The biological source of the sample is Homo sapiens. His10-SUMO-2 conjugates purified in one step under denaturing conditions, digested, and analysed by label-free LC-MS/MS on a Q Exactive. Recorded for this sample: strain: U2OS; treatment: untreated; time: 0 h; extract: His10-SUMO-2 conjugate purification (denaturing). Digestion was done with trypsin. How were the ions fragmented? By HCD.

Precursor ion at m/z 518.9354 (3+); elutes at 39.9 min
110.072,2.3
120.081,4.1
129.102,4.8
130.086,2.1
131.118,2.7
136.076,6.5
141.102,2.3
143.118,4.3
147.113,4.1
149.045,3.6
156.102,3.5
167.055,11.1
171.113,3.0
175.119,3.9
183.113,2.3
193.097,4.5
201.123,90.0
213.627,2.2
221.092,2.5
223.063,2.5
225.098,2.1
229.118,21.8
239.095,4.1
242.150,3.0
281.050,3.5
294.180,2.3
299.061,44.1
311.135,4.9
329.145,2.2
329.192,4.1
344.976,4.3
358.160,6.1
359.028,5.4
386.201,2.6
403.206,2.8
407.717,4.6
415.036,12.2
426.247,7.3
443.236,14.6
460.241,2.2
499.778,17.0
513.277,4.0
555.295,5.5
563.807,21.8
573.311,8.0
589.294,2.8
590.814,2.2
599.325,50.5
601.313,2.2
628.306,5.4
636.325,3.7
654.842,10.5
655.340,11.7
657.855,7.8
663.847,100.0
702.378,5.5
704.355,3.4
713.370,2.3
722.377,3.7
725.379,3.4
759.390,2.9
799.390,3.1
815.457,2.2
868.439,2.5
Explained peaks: y1+ 175.12, a2+ 201.12, b2+ 229.12, int(QI) 242.15, int(EAQ-H2O) 311.14, int(EAQ) 329.15, y3+ 329.19, b3+ 358.16, y7++ 407.72, y8++ 443.24, y9++ 499.78, y10-NH3++ 555.30, y10++ 563.81, y11-NH3++ 590.81, y11++ 599.33, y12-H2O++ 654.84, y12-NH3++ 655.34, y12++ 663.85, y8-NH3+ 868.44
Sequence: DIEAQIANNRTPGR (99%)
Chemical formula: C63H107N23O23
Theoretical neutral mass: 1553.7910 Da
Share of listed intensity explained: 63%
Species: Homo sapiens